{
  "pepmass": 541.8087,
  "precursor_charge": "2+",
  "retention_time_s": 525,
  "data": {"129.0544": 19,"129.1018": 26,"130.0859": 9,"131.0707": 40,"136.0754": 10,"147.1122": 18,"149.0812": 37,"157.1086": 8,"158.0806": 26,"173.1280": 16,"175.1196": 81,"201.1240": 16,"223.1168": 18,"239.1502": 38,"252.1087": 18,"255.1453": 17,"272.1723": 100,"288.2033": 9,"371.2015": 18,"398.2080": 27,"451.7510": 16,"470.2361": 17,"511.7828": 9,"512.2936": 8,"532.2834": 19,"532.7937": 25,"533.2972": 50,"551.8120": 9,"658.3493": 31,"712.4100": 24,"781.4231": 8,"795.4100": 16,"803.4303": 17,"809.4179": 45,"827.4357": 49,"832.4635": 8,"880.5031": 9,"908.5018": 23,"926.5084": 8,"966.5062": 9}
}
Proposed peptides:
  VRDSSLHLR [secure, 99%]
Chemical formula: C45H79N17O14
Share of listed intensity explained: 52%
Species: Mus musculus
Order not shown by the fragments: V1-R2, S4-L6
Ion assignments:
157.1086: y1-H2O
173.1280: int SL-CO
175.1196: y1
201.1240: int SL
239.1502: b2-NH3
288.2033: y2
371.2015: b3
398.2080: b7(2+)
532.7937: p-H2O(2+)
533.2972: p-NH3(2+)
658.3493: b6
712.4100: y6
795.4100: b7
809.4179: y7-H2O
827.4357: y7
880.5031: a8
908.5018: b8
966.5062: y8-NH3

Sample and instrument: Sample from Mus musculus. Sample conditions: material: testis lysate; treatment: immunoprecipitation with anti-SMG7. enzyme=trypsin. Tandem mass spectra were obtained on LTQ Orbitrap Elite by means of HCD fragmentation.